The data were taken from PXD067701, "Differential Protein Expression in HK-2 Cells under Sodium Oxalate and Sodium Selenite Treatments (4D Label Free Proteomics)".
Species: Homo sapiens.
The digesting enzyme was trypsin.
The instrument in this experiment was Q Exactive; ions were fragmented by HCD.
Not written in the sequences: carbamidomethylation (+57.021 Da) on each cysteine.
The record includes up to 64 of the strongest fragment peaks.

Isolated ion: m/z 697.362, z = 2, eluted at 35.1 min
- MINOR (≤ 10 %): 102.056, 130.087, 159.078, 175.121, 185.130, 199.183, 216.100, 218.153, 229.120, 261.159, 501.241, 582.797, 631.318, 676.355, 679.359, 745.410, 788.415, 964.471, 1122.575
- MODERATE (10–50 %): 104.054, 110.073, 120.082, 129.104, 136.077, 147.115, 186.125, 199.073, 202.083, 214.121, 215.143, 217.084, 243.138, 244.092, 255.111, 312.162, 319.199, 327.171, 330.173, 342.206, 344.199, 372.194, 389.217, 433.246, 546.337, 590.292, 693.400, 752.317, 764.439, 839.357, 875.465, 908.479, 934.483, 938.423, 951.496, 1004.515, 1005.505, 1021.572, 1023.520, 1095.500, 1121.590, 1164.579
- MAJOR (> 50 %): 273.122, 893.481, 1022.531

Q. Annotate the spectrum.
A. y9 1022.531; b3 273.122; y8 893.481; y7 764.439; internal NV-CO 186.125; a4 344.199; y4 433.246; y6 693.400; y1-H2O 129.104; y1 147.115; b4 372.194; y5 546.337; y10 1121.590; internal NV 214.121; b3-H2O 255.111; y9-H2O 1004.515; F immonium 120.082; internal SN 202.083; y8-H2O 875.465; y9-NH3 1005.505; y3 319.199; E immonium 102.056; y1-NH3 130.087; internal VE 229.120; b2 159.078; y2 218.153; b5 501.241; internal NT 216.100

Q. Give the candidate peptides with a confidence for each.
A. ASNVEEAFINTAK
Confidence: almost certain, 99%